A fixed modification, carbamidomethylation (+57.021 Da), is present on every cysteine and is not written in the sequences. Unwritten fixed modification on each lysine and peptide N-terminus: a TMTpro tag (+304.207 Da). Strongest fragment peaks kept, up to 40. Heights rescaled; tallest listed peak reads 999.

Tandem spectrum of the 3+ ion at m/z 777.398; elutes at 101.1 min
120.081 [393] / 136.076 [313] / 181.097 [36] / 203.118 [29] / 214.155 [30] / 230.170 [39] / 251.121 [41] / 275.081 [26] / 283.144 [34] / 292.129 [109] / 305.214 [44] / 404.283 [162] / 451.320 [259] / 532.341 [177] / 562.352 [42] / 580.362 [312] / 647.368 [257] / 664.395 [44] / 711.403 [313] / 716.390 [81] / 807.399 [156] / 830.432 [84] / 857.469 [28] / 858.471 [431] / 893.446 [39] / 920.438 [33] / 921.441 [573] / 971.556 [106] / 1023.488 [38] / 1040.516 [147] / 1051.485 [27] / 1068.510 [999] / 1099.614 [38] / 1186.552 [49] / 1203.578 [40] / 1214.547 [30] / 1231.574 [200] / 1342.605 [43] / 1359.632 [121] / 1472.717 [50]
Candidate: VQDCNFYQIFMEK
Estimated confidence: confident
Not ruled out: none
Modifications: only the fixed ones; Formula: C93[13C]14H162N20[15N]4O29S2; Calculated mass: 2329.1732 Da; Matched intensity: 91%; Bonds covered: 12 of 12; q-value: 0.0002; Protein's organism: Rattus norvegicus; Precursor neutral mass: 2329.172 Da
Fragment ions: 120.081 immonium F; 136.076 immonium Y; 275.081 int(CN); 292.129 int(YQ); 305.214 whole tag; 404.283 b1; 451.320 y1; 532.341 b2; 562.352 y2-H2O; 580.362 y2; 647.368 b3; 711.403 y3; 807.399 b4; 858.471 y4; 893.446 a5; 921.441 b5; 971.556 y5; 1040.516 a6; 1051.485 b6-NH3; 1068.510 b6; 1099.614 y6; 1203.578 a7; 1214.547 b7-NH3; 1231.574 b7; 1342.605 b8-NH3; 1359.632 b8; 1472.717 b9

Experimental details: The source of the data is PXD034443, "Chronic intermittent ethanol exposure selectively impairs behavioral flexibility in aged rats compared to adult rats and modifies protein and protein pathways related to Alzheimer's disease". This sample is of Rattus norvegicus origin. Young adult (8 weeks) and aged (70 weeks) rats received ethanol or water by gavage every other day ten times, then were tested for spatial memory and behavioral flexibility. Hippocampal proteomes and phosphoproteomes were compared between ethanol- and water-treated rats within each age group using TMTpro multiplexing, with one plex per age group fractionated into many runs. Conditions of this sample: material: hippocampus; time: young adult (8 weeks old at start); tmt mix: ethanol gavage and water gavage rats; fraction: 8. Digest: trypsin. Instrument for these spectra: Q Exactive HF.